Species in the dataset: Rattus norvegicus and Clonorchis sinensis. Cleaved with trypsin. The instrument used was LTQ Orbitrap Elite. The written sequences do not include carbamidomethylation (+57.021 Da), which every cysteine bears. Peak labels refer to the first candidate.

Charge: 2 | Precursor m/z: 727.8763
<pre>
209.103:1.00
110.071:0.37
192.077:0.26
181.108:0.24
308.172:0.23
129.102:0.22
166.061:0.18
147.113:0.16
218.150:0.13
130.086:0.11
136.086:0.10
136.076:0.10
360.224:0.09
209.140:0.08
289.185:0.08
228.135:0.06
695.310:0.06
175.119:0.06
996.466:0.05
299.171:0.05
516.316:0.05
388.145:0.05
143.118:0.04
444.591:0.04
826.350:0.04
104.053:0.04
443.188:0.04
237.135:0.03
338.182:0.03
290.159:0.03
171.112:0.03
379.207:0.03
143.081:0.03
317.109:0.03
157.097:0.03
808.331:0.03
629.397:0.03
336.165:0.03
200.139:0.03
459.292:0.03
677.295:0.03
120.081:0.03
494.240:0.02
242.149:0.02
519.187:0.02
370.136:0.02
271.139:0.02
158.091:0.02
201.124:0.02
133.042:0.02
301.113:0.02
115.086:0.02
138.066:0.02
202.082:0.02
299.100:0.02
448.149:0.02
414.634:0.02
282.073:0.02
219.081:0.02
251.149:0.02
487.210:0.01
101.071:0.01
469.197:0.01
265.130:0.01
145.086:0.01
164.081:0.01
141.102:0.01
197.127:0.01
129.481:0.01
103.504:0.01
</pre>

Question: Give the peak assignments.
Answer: {"209.103": "b2", "110.071": "H immonium", "181.108": "a2", "308.172": "b3", "129.102": "y1-H2O", "147.113": "y1", "218.150": "y2", "130.086": "y1-NH3", "360.224": "y4", "209.140": "int. HV-CO", "289.185": "y3", "228.135": "int. GVA", "695.310": "b7", "996.466": "b10", "299.171": "int. GVAA", "516.316": "y6", "388.145": "int. ADNS", "143.118": "int. VA-CO", "826.350": "b8", "104.053": "M immonium", "237.135": "int. HV", "290.159": "b3-H2O", "171.112": "int. VA", "379.207": "b4", "143.081": "int. AA", "317.109": "int. DNS", "157.097": "int. GV", "629.397": "y7", "200.139": "y2-H2O", "459.292": "y5", "677.295": "b7-H2O", "494.240": "b5", "242.149": "int. VAA", "201.124": "y2-NH3", "301.113": "int. ADN", "115.086": "int. AA-CO", "202.082": "int. NS", "299.100": "int. DNS-H2O", "448.149": "int. DNSM", "219.081": "int. SM"}

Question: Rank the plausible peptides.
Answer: AHVADNSMIGVAAAK, 0.99

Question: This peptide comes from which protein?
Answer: GTP:AMP phosphotransferase, mitochondrial (AK3, Q564A6, Clonorchis sinensis), residues 47 to 61.

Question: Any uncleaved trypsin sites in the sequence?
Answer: It has none.

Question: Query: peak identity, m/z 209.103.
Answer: The m/z 209.103 peak is b2, meaning the first 2 residues (AH), charge 1+.

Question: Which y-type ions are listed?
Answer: y1, y2, y3, y4, y5, y6 and y7.